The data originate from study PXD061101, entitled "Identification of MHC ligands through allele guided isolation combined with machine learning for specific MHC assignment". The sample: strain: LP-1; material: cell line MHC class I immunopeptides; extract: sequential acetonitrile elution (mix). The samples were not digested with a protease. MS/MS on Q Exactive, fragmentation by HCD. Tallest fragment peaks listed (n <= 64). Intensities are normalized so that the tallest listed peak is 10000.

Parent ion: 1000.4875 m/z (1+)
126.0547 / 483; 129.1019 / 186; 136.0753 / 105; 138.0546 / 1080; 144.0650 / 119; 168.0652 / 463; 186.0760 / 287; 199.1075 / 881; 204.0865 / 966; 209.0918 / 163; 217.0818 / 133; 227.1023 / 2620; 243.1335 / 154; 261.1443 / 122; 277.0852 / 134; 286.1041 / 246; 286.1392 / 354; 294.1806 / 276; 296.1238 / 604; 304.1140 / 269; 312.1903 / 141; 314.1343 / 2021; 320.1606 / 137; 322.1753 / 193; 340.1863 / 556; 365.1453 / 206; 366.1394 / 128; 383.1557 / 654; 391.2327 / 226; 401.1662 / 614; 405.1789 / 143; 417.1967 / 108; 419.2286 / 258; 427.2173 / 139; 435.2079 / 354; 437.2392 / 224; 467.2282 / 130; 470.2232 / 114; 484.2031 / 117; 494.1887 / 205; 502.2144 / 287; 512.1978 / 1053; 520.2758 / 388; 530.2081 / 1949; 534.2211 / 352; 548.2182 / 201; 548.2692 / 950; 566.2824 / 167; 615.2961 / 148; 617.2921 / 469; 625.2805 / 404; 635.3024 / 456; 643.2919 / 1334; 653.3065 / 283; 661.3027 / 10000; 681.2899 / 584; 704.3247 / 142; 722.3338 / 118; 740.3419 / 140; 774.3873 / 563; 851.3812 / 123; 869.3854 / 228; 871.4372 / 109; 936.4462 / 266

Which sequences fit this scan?
EPIPESSEL (confidence 0.99)

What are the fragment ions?
199.1075 is a2, 217.0818 is ES internal, 227.1023 is b2, 243.1335 is y2-H2O, 261.1443 is y2, 286.1041 is ESS-H2O internal, 296.1238 is PES-H2O internal, 304.1140 is ESS internal, 312.1903 is a3, 314.1343 is PES internal, 340.1863 is b3, 401.1662 is PESS internal, 417.1967 is y4-H2O, 419.2286 is b4-H2O, 427.2173 is IPES internal, 435.2079 is y4, 437.2392 is b4, 530.2081 is PESSE internal, 548.2692 is b5-H2O, 566.2824 is b5, 635.3024 is b6-H2O, 643.2919 is y6-H2O, 653.3065 is b6, 661.3027 is y6, 722.3338 is b7-H2O, 740.3419 is b7, 774.3873 is y7, 851.3812 is b8-H2O, 869.3854 is b8, 871.4372 is y8

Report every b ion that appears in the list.
b2, b3, b4, b5, b6, b7 and b8.

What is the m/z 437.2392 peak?
That peak, m/z 437.2392, is b4: the first 4 residues (EPIP), charge 1+.

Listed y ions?
y2, y4, y6, y7 and y8.

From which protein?
Ubiquitin-protein ligase E3A (UBE3A, Q05086), residues 399 to 407.